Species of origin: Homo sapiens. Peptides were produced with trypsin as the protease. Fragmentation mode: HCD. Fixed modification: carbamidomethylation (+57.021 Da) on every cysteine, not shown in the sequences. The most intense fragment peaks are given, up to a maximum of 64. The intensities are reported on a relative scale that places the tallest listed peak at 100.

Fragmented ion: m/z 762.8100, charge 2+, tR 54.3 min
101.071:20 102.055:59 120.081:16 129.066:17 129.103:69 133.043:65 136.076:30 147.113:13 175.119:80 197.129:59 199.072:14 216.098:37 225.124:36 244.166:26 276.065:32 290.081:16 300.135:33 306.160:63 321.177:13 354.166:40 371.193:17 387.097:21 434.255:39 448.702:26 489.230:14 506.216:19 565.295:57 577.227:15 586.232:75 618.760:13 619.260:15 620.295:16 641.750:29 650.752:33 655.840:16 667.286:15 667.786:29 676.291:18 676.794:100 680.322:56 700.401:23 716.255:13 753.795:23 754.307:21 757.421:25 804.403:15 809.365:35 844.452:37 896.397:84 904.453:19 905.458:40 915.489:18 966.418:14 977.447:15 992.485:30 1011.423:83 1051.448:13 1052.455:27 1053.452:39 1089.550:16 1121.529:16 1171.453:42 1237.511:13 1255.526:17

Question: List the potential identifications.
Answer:
- [Gln->pyro-Glu]-QIECDSEDMKMR	99%

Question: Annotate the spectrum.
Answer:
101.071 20 imm. Q
102.055 59 imm. E
120.081 16 ?
129.066 17 ?
129.103 69 ?
133.043 65 imm. C(cam)
136.076 30 ?
147.113 13 ?
175.119 80 y1
197.129 59 a2
199.072 14 ?
216.098 37 ?
225.124 36 b2
244.166 26 ?
276.065 32 int(CD)
290.081 16 int(EC)
300.135 33 ?
306.160 63 y2
321.177 13 ?
354.166 40 b3
371.193 17 ?
387.097 21 ?
434.255 39 y3
448.702 26 y7^2
489.230 14 ?
506.216 19 y8^2
565.295 57 y4
577.227 15 y9-H2O^2
586.232 75 y9^2
618.760 13 ?
619.260 15 ?
620.295 16 ?
641.750 29 y10-H2O^2
650.752 33 y10^2
655.840 16 ?
667.286 15 ?
667.786 29 ?
676.291 18 ?
676.794 100 ?
680.322 56 y5
700.401 23 ?
716.255 13 b6
753.795 23 ?
754.307 21 ?
757.421 25 ?
804.403 15 ?
809.365 35 y6
844.452 37 ?
896.397 84 y7
904.453 19 ?
905.458 40 ?
915.489 18 ?
966.418 14 ?
977.447 15 ?
992.485 30 ?
1011.423 83 y8
1051.448 13 ?
1052.455 27 ?
1053.452 39 ?
1089.550 16 ?
1121.529 16 ?
1171.453 42 y9
1237.511 13 ?
1255.526 17 ?

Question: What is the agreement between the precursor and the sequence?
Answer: Since the calculated m/z is 762.8100, the error works out to 0.0 ppm.

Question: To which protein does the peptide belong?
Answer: THO complex subunit 1 (THOC1, Q96FV9), residues 601 to 612.

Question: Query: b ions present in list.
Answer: b2, b3 and b6.